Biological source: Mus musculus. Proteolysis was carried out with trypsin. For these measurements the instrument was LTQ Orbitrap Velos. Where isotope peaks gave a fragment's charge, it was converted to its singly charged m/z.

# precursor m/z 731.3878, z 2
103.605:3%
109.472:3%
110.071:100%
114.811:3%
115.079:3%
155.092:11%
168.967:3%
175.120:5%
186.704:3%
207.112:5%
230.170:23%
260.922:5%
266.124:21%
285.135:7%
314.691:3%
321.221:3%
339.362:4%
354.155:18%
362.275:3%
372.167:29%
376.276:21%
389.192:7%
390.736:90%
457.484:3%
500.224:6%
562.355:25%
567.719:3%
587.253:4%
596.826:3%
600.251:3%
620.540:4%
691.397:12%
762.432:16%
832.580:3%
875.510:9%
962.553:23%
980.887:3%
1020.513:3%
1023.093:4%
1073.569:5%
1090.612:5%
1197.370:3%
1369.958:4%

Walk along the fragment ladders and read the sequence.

Precursor m/z 731.3878 at 2+ works out to 1460.761 Da neutral mass.

y series, reading in from the C-terminus, initial value water plus a proton (19.018):
y1 376.276: +357.258 = K(+229.16)
y2 562.355: +186.079 = W
y3 691.397: +129.042 = E
y4 762.432: +71.035 = A
y5 875.510: +113.078 = L/I
y6 962.553: +87.043 = S
y7 1090.612: +128.059 = Q
Intact peptide (MH+) less the final y ion: 371.16 = unidentified residues

b-ion ladder, read starting at the N-terminus, from a single proton (1.007):
b 372.167: +371.160 = unidentified residues
b 500.224: +128.057 = Q
b 587.253: +87.029 = S

What the steps support is [371.160 Da]QSLAEWK[+229.1629]; they leave the rest open. Mass does not tell L from I, so L stands for either.

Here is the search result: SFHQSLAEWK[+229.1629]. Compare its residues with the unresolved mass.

SFH accounts for the 371.160 gap (calc. 371.159).
The whole peptide comes to 1460.762 Da, against 1460.761 measured.

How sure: 0.99
Annotated peaks: 110.071 imm H, 372.167 b3, 562.355 y2, 962.553 y6, 230.170 tag ion, 376.276 y1, 266.124 internal-HQ, 354.155 b3-H2O, 762.432 y4, 691.397 y3, 875.510 y5, 285.135 internal-FH, 500.224 b4, 1073.569 y7-NH3, 1090.612 y7, 207.112 a2, 587.253 b5